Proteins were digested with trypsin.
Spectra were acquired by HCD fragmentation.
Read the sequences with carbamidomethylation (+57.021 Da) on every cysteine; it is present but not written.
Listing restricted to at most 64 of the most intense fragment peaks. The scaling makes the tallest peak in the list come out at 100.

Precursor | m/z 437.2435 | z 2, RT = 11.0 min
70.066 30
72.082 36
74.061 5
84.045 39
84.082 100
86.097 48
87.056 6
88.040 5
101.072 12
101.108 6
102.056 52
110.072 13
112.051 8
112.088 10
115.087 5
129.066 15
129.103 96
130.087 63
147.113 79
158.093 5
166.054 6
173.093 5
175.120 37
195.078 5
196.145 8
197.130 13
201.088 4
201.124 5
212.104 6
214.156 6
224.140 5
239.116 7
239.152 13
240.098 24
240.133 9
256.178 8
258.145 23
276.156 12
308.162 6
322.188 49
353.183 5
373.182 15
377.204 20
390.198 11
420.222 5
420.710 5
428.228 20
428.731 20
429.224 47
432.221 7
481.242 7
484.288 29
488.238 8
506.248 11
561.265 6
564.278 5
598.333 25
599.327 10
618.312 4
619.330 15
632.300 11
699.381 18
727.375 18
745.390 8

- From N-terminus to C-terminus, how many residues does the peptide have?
  It has 7 residues.

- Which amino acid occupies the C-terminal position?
  Lysine [K].

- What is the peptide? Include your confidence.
  1. VRLDNEK (prob. 0.95)

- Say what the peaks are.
  immonium K-NH3 84.082
y1-H2O+ 129.103
y1+ 147.113
y1-NH3+ 130.087
immonium E 102.056
immonium L/I 86.097
immonium E-H2O 84.045
immonium V 72.082
b4+ 484.288
b5+ 598.333
y2-H2O+ 258.145
precursor-NH3++ 428.731
b6+ 727.375
a6+ 699.381
b2-NH3+ 239.152
y2+ 276.156
y3+ 390.198
immonium R-NH3 112.088
b2+ 256.178
immonium K 101.108
immonium N 87.056
immonium D 88.040
y5+ 618.312

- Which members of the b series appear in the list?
  b2, b4, b5 and b6.

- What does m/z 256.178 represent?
  The m/z 256.178 peak is b2+, meaning the first 2 residues (VR), charge 1+.

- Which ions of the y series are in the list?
  y1, y2, y3 and y5.

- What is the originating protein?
  Cyclin-dependent kinase 12 (CDK12, Q9NYV4), residues 758 to 764 (other genes whose proteins hold it: 1).